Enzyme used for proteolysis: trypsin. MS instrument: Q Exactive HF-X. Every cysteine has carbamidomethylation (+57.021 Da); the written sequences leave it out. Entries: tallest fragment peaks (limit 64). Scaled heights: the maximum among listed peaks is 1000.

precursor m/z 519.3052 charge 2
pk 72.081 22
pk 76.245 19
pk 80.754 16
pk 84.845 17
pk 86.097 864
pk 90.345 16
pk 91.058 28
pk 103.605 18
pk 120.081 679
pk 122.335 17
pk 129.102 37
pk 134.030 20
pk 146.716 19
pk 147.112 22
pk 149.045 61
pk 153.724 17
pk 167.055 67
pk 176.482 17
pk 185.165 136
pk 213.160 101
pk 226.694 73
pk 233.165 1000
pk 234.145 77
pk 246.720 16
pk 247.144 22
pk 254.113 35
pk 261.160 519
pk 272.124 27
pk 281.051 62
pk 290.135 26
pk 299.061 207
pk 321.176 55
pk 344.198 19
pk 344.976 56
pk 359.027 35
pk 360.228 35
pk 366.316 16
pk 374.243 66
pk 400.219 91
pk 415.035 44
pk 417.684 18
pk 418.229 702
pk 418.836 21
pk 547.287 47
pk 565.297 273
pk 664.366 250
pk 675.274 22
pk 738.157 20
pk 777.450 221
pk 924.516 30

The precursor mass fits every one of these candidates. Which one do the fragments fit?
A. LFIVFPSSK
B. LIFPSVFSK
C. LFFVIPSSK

LFIVFPSSK, choice A.

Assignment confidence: high, 99%
Marked peaks: 147.112 is y(1) | 234.145 is y(2) | 321.176 is y(3) | 418.229 is y(4) | 565.297 is y(5) | 664.366 is y(6) | 777.450 is y(7) | 924.516 is y(8) | 261.160 is b(2) | 374.243 is b(3) | 129.102 is y(1)-18 | 400.219 is y(4)-18 | 547.287 is y(5)-18 | 233.165 is a(2) | 185.165 is IV-28 internal | 213.160 is IV internal | 247.144 is VF internal | 254.113 is PSS-18 internal | 272.124 is PSS internal | 344.198 is VFP internal | 360.228 is FIV internal | 72.081 is immonium V | 86.097 is immonium L/I | 120.081 is immonium F